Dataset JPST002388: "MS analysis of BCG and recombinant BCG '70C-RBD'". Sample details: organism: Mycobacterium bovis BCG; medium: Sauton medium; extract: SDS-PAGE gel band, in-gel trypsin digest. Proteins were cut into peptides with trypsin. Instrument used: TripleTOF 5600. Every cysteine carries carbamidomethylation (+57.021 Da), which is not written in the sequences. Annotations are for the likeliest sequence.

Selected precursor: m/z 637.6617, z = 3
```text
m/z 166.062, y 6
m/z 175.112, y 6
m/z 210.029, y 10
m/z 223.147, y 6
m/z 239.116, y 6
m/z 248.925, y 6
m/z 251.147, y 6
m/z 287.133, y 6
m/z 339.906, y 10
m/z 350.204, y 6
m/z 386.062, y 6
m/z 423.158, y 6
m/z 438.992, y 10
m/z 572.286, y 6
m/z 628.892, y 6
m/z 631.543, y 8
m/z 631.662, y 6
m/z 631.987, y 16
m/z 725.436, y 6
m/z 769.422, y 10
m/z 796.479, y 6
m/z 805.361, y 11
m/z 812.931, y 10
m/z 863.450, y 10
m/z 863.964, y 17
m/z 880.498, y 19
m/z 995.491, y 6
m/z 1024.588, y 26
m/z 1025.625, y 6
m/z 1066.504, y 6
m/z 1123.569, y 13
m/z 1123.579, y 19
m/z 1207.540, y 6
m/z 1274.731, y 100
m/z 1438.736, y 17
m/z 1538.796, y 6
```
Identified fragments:
995.49	y9+
1123.57	y11+
1438.74	y14+
769.42	y15++
812.93	y16++
863.45	y17++
287.13	b3+
631.66	parent-H2O+++
631.99	parent-NH3+++
First choice: GQTSVTTIGADGHAQQALR
Estimated confidence: 90%
Next best: n/a
Mods: none
Elemental formula: C78H131N27O29
Calculated mass: 1909.9606 Da
Precursor mass error: +1.4 ppm
Bonds covered: 6 of 18
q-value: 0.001